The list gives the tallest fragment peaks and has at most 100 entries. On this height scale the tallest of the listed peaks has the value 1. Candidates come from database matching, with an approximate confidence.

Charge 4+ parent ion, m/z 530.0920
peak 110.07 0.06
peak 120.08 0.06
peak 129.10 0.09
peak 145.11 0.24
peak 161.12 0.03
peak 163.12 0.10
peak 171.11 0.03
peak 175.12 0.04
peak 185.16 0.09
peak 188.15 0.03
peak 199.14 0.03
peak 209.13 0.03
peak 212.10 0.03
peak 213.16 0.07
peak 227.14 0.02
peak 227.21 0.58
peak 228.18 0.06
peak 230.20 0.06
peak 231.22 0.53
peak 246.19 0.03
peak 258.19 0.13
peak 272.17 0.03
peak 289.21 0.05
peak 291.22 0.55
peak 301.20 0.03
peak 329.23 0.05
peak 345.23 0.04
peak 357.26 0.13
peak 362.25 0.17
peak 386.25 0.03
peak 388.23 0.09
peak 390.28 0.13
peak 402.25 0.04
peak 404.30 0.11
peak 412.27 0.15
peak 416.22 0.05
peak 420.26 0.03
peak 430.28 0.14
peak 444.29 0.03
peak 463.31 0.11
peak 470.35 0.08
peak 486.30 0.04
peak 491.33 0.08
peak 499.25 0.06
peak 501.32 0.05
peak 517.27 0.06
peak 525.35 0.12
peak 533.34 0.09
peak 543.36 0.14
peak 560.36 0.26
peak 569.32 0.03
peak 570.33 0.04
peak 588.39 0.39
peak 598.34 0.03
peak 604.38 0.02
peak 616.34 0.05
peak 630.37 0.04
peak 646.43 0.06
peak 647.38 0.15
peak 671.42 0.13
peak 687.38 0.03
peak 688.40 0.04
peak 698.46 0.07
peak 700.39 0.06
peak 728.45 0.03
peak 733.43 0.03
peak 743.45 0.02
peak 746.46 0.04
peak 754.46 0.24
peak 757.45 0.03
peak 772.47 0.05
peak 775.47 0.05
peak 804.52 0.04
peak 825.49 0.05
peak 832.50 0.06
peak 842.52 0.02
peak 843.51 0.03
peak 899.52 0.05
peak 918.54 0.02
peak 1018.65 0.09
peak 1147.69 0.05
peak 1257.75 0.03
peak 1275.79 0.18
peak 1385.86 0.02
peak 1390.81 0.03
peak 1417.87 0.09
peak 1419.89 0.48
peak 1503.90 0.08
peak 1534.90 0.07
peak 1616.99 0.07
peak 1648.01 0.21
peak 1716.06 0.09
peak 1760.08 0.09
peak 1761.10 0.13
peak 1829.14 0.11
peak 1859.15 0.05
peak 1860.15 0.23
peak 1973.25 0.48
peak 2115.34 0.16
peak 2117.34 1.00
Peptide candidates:
1) (itraq4)-LVILDK(itraq4)EASK(itraq4)PTVK(itraq4) (confident)
Intensity explained: 38%
Bond coverage: 12 of 13
Source protein: DNA-directed RNA polymerase subunit beta (rpoB, Q5F5R5)
Protein positions: 106-119
Species: Neisseria gonorrhoeae
Precursor neutral mass: 2116.339 Da
Assignments:
291.22 y1
390.28 y2
491.33 y3
588.39 y4
1018.65 y7
1147.69 y8
1419.89 y9
1534.90 y10
1648.01 y11
1761.10 y12
1860.15 y13
258.19 b1
357.26 b2
470.35 b3
698.46 b5
1257.75 b9
501.32 y7-17^2
230.20 a1
2117.34 parent
145.11 whole tag

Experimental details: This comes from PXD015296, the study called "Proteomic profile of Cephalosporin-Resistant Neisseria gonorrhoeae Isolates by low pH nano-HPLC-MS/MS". The material is from Neisseria gonorrhoeae. Conditions of this sample: material: cells; medium: GC agar; time: 20 h growth; extract: whole-cell lysate, tryptic peptides; itraq channels: reference strain ATCC 49226 (114) and three cephalosporin-resistant clinical isolates (115, 116, 117). Protein cleavage by trypsin. These spectra were measured on Q Exactive.